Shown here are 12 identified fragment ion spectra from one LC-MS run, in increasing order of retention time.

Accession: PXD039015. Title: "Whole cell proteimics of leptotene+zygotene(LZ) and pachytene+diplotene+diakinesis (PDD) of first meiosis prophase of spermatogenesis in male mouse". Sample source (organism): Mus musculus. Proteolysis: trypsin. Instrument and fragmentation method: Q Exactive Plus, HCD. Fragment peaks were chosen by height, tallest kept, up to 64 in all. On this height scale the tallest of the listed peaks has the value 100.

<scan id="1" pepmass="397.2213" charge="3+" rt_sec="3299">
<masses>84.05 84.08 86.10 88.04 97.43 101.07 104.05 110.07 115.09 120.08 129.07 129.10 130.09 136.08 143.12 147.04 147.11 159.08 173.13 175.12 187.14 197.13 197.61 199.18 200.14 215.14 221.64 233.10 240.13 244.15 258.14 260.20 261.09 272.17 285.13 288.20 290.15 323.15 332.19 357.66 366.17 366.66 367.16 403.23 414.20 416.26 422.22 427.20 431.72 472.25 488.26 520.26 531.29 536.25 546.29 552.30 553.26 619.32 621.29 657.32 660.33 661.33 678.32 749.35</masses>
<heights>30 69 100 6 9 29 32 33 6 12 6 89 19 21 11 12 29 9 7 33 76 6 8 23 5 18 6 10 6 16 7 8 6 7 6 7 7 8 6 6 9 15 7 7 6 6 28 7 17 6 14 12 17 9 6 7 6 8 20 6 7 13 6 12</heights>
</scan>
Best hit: TLLLQGHHDR
Probability correct: 0.99
Bonds covered: 7 of 9
Source protein: WD repeat and FYVE domain-containing protein 1 (Wdfy1, E9Q4P1)
Neutral mass: 1188.642 Da
Interpreted peaks:
mz,ion
175.12,y(1)
290.15,y(2)
427.20,y(3)
621.29,y(5)
749.35,y(6)
431.72,y(7)(2+)
488.26,y(8)(2+)
215.14,b(2)
366.17,y(6)-H2O(2+)
366.66,y(6)-NH3(2+)
197.13,b(2)-H2O
187.14,a(2)
323.15,QGH internal
84.05,Q-NH3 immonium
86.10,L/I immonium
88.04,D immonium
101.07,Q immonium
110.07,H immonium

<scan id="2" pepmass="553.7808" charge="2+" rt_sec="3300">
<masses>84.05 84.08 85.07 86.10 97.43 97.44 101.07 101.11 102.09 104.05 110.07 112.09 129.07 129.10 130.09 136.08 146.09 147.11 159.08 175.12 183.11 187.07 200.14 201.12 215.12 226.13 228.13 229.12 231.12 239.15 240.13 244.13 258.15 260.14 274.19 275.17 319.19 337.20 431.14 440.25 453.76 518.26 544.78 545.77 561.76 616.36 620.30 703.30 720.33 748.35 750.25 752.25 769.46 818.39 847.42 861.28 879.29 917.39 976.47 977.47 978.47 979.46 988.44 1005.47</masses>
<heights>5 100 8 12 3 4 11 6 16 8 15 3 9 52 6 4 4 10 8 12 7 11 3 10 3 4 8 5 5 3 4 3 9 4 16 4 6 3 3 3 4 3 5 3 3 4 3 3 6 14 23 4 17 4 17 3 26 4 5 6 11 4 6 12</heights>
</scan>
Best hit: KMVTEDEVR
Probability correct: 0.99
Bonds covered: 5 of 8
Source protein: Large ribosomal subunit protein mL39 (Mrpl39, Q9JKF7)
Neutral mass: 1105.547 Da
Interpreted peaks:
mz,ion
175.12,y(1)
274.19,y(2)
518.26,y(4)
748.35,y(6)
847.42,y(7)
260.14,b(2)
101.11,a(1)
84.05,E-H2O immonium
84.08,K-NH3 immonium
104.05,M immonium
112.09,R-NH3 immonium

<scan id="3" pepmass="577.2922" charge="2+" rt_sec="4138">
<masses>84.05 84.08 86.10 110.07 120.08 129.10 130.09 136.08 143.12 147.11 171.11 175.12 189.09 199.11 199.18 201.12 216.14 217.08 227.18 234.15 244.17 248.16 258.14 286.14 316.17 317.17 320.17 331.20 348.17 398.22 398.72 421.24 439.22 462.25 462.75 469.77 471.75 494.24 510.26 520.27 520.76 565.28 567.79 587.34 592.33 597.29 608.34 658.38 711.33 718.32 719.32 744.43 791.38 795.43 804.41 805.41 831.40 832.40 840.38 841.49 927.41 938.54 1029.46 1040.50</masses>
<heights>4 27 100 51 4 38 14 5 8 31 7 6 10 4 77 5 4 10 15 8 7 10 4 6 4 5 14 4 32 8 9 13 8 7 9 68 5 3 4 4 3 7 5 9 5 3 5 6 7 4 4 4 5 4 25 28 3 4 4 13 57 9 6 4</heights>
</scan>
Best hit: LISENSAYEK
Probability correct: 0.99
Bonds covered: 8 of 9
Source protein: Chromatin assembly factor 1 subunit A (Chaf1a, Q9QWF0)
Neutral mass: 1152.570 Da
Interpreted peaks:
mz,ion
147.11,y(1)
439.22,y(3)
510.26,y(4)
597.29,y(5)
711.33,y(6)
840.38,y(7)
927.41,y(8)
1040.50,y(9)
227.18,b(2)
129.10,y(1)-H2O
130.09,y(1)-NH3
258.14,y(2)-H2O
199.18,a(2)
84.05,E-H2O immonium
84.08,K-NH3 immonium
86.10,L/I immonium
136.08,Y immonium
Apparently also in the isolation window: SEPPTLAQPSK/2 at m/z 577.81, with b(2) 217.08, y(2) 234.15, y(3) 331.20, y(7) 744.43, y(8) 841.49, y(9) 938.54

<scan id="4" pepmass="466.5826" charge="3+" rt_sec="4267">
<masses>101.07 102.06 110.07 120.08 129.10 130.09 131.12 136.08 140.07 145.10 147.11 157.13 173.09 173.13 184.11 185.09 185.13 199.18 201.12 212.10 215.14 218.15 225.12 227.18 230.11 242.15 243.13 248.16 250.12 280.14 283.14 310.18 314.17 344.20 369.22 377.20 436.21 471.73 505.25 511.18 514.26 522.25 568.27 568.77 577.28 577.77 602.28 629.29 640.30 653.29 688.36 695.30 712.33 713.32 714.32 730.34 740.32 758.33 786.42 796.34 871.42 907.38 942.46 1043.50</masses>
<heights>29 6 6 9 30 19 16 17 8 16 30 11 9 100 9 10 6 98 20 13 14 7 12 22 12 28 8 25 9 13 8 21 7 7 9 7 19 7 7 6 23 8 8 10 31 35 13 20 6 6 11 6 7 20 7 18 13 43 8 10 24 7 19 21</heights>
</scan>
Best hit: ILQTAIEDHETK
Probability correct: 0.99
Bonds covered: 10 of 11
Neutral mass: 1396.726 Da
Interpreted peaks:
mz,ion
147.11,y(1)
248.16,y(2)
377.20,y(3)
514.26,y(4)
629.29,y(5)
758.33,y(6)
871.42,y(7)
436.21,y(7)(2+)
942.46,y(8)
471.73,y(8)(2+)
1043.50,y(9)
522.25,y(9)(2+)
227.18,b(2)
129.10,y(1)-H2O
130.09,y(1)-NH3
740.32,y(6)-H2O
577.28,y(10)-H2O(2+)
577.77,y(10)-NH3(2+)
199.18,a(2)
145.10,TA-CO internal
157.13,AI-CO internal
173.09,TA internal
185.13,AI internal
212.10,QT-H2O internal
215.14,IE-CO internal
225.12,IE-H2O internal
230.11,QT internal
242.15,LQ internal
243.13,IE internal
314.17,AIE internal
511.18,EDHE internal
101.07,Q immonium
102.06,E immonium
110.07,H immonium

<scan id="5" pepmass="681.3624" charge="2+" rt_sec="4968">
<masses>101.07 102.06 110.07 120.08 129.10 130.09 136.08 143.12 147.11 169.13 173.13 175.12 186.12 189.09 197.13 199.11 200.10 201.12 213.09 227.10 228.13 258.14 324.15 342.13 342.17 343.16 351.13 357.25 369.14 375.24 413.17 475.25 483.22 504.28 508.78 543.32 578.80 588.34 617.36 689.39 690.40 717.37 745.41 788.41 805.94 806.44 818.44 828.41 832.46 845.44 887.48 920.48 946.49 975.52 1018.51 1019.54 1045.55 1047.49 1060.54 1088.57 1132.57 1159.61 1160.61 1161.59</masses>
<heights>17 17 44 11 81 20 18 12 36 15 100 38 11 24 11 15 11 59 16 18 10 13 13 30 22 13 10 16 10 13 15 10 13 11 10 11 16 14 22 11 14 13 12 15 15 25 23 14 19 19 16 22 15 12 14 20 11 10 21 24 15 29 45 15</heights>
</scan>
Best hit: TSLNNSQLELSR
Probability correct: 0.90
Bonds covered: 9 of 11
Neutral mass: 1360.710 Da
Interpreted peaks:
mz,ion
175.12,y(1)
375.24,y(3)
504.28,y(4)
617.36,y(5)
745.41,y(6)
832.46,y(7)
946.49,y(8)
1060.54,y(9)
189.09,b(2)
578.80,y(10)-NH3(2+)
101.07,Q immonium
102.06,E immonium

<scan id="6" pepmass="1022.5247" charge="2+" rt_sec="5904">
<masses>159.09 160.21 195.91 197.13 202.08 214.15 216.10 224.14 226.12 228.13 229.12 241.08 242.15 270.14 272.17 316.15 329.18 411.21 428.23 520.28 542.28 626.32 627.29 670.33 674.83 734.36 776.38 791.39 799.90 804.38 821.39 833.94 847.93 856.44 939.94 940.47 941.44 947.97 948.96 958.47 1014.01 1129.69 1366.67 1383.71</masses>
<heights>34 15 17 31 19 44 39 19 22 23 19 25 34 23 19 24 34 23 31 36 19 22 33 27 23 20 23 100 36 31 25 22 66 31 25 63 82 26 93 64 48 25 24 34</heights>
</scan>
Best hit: QLWQQHHPQSITNLSNL
Probability correct: 0.90
Bonds covered: 5 of 16
Source protein: Protein strawberry notch homolog 1 (Sbno1, Q689Z5)
Neutral mass: 2043.035 Da
Interpreted peaks:
mz,ion
242.15,b(2)
428.23,b(3)
958.47,b(7)
799.90,b(13)(2+)
856.44,b(14)(2+)
228.13,y(2)-H2O
229.12,y(2)-NH3
316.15,y(3)-NH3
224.14,b(2)-H2O
411.21,b(3)-NH3
804.38,b(6)-NH3
940.47,b(7)-H2O
941.44,b(7)-NH3
627.29,b(10)-NH3(2+)
1366.67,b(11)-NH3
734.36,b(12)-NH3(2+)
791.39,b(13)-NH3(2+)
847.93,b(14)-NH3(2+)
947.97,b(16)-H2O(2+)
214.15,a(2)
1014.01,parent-NH3(2+)
202.08,SN internal
216.10,QS internal
226.12,PQ internal
329.18,QSI internal
159.09,W immonium

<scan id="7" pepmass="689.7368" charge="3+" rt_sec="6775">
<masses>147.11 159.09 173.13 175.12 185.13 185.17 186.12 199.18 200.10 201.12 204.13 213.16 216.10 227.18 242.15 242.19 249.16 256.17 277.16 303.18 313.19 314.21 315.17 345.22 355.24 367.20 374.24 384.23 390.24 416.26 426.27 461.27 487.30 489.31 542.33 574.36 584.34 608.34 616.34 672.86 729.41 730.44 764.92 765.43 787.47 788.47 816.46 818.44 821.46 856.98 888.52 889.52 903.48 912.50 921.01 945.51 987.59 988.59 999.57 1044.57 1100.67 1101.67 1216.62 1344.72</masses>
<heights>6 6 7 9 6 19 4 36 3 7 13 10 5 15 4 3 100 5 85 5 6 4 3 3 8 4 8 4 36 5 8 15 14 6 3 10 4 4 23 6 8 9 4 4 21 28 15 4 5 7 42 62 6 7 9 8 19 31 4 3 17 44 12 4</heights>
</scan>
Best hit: LIQALALKGDVESIEAIQR
Probability correct: 0.99
Bonds covered: 14 of 18
Source protein: Leucine-rich PPR motif-containing protein, mitochondrial (Lrpprc, Q6PB66)
Neutral mass: 2066.189 Da
Interpreted peaks:
mz,ion
175.12,y(1)
303.18,y(2)
416.26,y(3)
487.30,y(4)
616.34,y(5)
816.46,y(7)
945.51,y(8)
1044.57,y(9)
1216.62,y(11)
1344.72,y(12)
672.86,y(12)(2+)
764.92,y(14)(2+)
821.46,y(15)(2+)
856.98,y(16)(2+)
921.01,y(17)(2+)
227.18,b(2)
355.24,b(3)
426.27,b(4)
912.50,y(17)-NH3(2+)
199.18,a(2)
256.17,ALA internal
313.19,IQA internal
384.23,QALA internal
765.43,y(14)(2+) 13C
Apparently also in the isolation window: YILVTGGVISGIGK/2 at m/z 688.92, with y(1) 147.11, y(2) 204.13, b(2) 277.16, y(4) 374.24, b(3) 390.24, b(4) 489.31, y(6) 574.36, y(8) 730.44, y(9) 787.47, y(10) 888.52, y(11) 987.59, y(12) 1100.67

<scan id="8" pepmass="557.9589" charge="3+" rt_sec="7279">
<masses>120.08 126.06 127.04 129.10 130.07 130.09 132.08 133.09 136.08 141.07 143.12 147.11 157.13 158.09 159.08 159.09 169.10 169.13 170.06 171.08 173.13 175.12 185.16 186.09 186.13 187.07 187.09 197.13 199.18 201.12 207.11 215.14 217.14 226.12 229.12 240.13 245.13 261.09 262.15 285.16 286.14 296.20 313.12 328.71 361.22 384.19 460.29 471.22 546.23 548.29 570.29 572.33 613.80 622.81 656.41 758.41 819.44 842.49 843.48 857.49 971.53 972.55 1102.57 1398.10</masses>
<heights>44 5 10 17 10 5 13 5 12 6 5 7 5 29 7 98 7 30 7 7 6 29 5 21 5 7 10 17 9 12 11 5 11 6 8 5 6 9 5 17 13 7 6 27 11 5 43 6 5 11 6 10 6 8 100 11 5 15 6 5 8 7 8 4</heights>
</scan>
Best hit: NAVGEVMEWPVVVSR
Probability correct: 0.99
Bonds covered: 11 of 14
Source protein: Serine/threonine-protein kinase ATR (Atr, Q9JKK8)
Neutral mass: 1670.855 Da
Interpreted peaks:
mz,ion
175.12,y(1)
262.15,y(2)
361.22,y(3)
460.29,y(4)
656.41,y(6)
328.71,y(6)(2+)
842.49,y(7)
971.53,y(8)
1102.57,y(9)
186.09,b(2)
285.16,b(3)
471.22,b(5)
570.29,b(6)
245.13,y(2)-NH3
158.09,a(2)
159.08,GE-CO internal
169.13,PV-CO internal
187.07,GE internal
197.13,PV internal
201.12,EV-CO internal
229.12,EV internal
261.09,ME internal
286.14,VGE internal
296.20,PVV internal
159.09,W immonium

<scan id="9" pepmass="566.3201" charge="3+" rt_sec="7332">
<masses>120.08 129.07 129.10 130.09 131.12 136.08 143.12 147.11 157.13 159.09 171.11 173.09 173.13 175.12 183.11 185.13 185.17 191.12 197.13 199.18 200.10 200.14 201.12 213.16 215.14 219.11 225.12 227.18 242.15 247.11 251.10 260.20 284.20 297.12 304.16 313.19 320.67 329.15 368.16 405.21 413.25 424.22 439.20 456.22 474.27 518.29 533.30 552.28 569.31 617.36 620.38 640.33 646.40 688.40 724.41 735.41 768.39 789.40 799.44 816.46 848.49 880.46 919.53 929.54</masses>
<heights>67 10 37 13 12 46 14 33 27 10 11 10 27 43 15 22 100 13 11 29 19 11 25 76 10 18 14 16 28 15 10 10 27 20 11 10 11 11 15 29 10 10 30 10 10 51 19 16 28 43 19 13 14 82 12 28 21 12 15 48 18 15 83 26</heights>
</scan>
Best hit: QGQAALAQLQAVLTER
Probability correct: 0.99
Bonds covered: 11 of 15
Source protein: Tubulin-specific chaperone C (Tbcc, Q8VCN9)
Neutral mass: 1695.938 Da
Interpreted peaks:
mz,ion
175.12,y(1)
304.16,y(2)
405.21,y(3)
518.29,y(4)
617.36,y(5)
688.40,y(6)
816.46,y(7)
929.54,y(8)
456.22,b(5)
569.31,b(6)
640.33,b(7)
768.39,b(8)
799.44,y(7)-NH3
297.12,b(3)-NH3
368.16,b(4)-NH3
439.20,b(5)-NH3
552.28,b(6)-NH3
284.20,AVL internal
313.19,LAQ internal

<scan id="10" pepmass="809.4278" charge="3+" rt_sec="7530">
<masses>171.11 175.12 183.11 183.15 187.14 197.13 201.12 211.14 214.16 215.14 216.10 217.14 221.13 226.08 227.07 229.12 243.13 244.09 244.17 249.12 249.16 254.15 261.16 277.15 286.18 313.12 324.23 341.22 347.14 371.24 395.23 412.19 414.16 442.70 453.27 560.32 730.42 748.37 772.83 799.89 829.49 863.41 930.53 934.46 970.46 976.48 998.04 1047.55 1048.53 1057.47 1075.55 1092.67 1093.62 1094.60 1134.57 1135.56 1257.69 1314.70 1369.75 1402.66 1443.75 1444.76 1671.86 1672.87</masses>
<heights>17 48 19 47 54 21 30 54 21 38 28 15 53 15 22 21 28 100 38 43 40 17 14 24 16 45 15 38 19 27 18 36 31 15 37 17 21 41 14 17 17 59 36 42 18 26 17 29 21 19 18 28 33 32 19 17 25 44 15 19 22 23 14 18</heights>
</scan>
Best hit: DQSTPIIEVEGPLLSDTHVTFK
Probability correct: 0.90
Bonds covered: 9 of 21
Source protein: Nuclear receptor subfamily 2 group C member 2 (Nr2c2, P49117)
Neutral mass: 2425.262 Da
Interpreted peaks:
mz,ion
395.23,y(3)
934.46,y(8)
1047.55,y(9)
1257.69,y(11)
1314.70,y(12)
1443.75,y(13)
1671.86,y(15)
998.04,y(18)(2+)
244.09,b(2)
277.15,y(2)-NH3
226.08,b(2)-H2O
227.07,b(2)-NH3
313.12,b(3)-H2O
414.16,b(4)-H2O
216.10,a(2)
324.23,PII internal
453.27,PIIE internal
1672.87,y(15) 13C

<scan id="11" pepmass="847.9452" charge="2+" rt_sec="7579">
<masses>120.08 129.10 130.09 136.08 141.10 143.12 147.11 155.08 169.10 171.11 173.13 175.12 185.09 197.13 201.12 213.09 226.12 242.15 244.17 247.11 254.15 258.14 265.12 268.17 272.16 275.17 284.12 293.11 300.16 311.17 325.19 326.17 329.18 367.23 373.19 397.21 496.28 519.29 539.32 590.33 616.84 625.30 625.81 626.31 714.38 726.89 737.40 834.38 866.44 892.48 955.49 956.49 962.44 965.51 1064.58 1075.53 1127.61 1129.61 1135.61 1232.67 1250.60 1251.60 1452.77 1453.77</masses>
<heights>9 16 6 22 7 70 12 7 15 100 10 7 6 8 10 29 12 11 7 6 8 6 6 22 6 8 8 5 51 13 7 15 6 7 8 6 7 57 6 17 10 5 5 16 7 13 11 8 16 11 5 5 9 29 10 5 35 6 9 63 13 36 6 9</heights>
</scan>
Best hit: GLEYPAVVEFAPFQK
Probability correct: 0.99
Bonds covered: 12 of 14
Neutral mass: 1693.876 Da
Interpreted peaks:
mz,ion
147.11,y(1)
275.17,y(2)
519.29,y(4)
590.33,y(5)
737.40,y(6)
866.44,y(7)
965.51,y(8)
1064.58,y(9)
1135.61,y(10)
1232.67,y(11)
616.84,y(11)(2+)
171.11,b(2)
300.16,b(3)
129.10,y(1)-H2O
130.09,y(1)-NH3
258.14,y(2)-NH3
143.12,a(2)
272.16,a(3)
141.10,PA-CO internal
169.10,PA internal
265.12,EY-CO internal
268.17,PAV internal
293.11,EY internal
367.23,PAVV internal
373.19,PFQ internal
496.28,PAVVE internal
120.08,F immonium
136.08,Y immonium

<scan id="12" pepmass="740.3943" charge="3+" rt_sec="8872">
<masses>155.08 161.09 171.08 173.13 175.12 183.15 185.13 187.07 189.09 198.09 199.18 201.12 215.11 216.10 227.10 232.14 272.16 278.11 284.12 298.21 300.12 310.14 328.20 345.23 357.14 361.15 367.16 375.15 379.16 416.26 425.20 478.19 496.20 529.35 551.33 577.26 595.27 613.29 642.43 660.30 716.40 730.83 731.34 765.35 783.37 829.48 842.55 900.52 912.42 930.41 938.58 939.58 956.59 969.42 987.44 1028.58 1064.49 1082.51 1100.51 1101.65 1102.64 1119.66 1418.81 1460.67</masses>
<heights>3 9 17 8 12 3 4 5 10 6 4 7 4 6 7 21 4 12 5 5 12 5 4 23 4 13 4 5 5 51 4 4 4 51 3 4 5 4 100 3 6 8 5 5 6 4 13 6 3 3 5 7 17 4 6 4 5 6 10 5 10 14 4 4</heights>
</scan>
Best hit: STEGPETVEGIYNTVLLAIGR
Probability correct: 0.99
Bonds covered: 14 of 20
Source protein: Thioredoxin reductase 3 (Txnrd3, Q99MD6)
Neutral mass: 2218.161 Da
Interpreted peaks:
mz,ion
175.12,y(1)
232.14,y(2)
345.23,y(3)
416.26,y(4)
529.35,y(5)
642.43,y(6)
842.55,y(8)
956.59,y(9)
1119.66,y(10)
1418.81,y(13)
189.09,b(2)
375.15,b(4)
930.41,b(9)
987.44,b(10)
1100.51,b(11)
215.11,y(2)-NH3
328.20,y(3)-NH3
938.58,y(9)-H2O
1101.65,y(10)-H2O
1102.64,y(10)-NH3
551.33,y(10)-H2O(2+)
171.08,b(2)-H2O
300.12,b(3)-H2O
357.14,b(4)-H2O
969.42,b(10)-H2O
1082.51,b(11)-H2O
1460.67,b(14)-H2O
161.09,a(2)
155.08,GP internal
173.13,TV-CO internal
185.13,LA internal
187.07,EG internal
198.09,NT-H2O internal
201.12,TV internal
216.10,NT internal
227.10,PE internal
278.11,YN internal
284.12,EGP internal
298.21,LLA internal
361.15,YNT-H2O internal
379.16,YNT internal
613.29,PETVEG internal